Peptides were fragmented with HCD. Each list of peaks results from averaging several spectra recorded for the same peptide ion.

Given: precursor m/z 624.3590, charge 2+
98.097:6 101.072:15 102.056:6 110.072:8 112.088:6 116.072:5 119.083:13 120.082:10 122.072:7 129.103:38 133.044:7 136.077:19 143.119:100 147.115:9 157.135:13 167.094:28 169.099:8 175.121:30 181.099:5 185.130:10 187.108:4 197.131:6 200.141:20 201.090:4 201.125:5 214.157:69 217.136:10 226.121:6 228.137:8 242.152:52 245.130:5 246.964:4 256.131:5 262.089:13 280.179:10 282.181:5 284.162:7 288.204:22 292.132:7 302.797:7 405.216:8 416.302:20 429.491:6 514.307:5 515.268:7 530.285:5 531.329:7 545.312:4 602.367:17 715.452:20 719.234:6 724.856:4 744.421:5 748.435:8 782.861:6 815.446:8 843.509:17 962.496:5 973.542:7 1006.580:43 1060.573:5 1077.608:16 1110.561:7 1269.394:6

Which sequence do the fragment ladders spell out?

Charge 2+ and m/z 624.3590 put the neutral mass of the precursor at 1246.703 Da.

y ladder, starting at 19.018 for water plus a proton, read from the C-terminus:
y1 175.121: +156.103 = R
y2 288.204: +113.083 = L/I
y3 416.302: +128.098 = K
y4 531.329: +115.027 = D
y5 602.367: +71.038 = A
y6 715.452: +113.085 = L/I
y7 843.509: +128.057 = Q
y8 1006.580: +163.071 = Y
y9 1077.608: +71.028 = A
From the end of the y ladder to the whole peptide (MH+): 170.10 = a gap (could be A + V, or G + L/I, in either order)

b series from the N-terminal end, starting value H+ (1.007):
b2 242.152: +241.145 = a gap (could be L/I + Q, in either order)
b3 405.216: +163.064 = Y

Sequence with mass gaps: (170.10 Da)AYQLADKLR. Any L could be I.

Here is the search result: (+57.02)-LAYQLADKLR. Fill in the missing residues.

Gap 170.10 -> (+57.02)-L (170.106)
Peptide mass: 1246.703 Da (calculated).

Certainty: secure, 99%
Ions assigned:
immonium Q: 101.072
immonium R-NH3: 112.088
immonium Y: 136.077
a_1: 143.119
internal LA-CO: 157.135
y_1: 175.121
internal LA: 185.130
a_2: 214.157
b_2: 242.152
y_2: 288.204
internal YQ: 292.132
b_3: 405.216
y_3: 416.302
y_4-NH3: 514.307
b_4-H2O: 515.268
y_4: 531.329
y_5: 602.367
y_6: 715.452
y_7: 843.509
y_8: 1006.580
y_9-NH3: 1060.573
y_9: 1077.608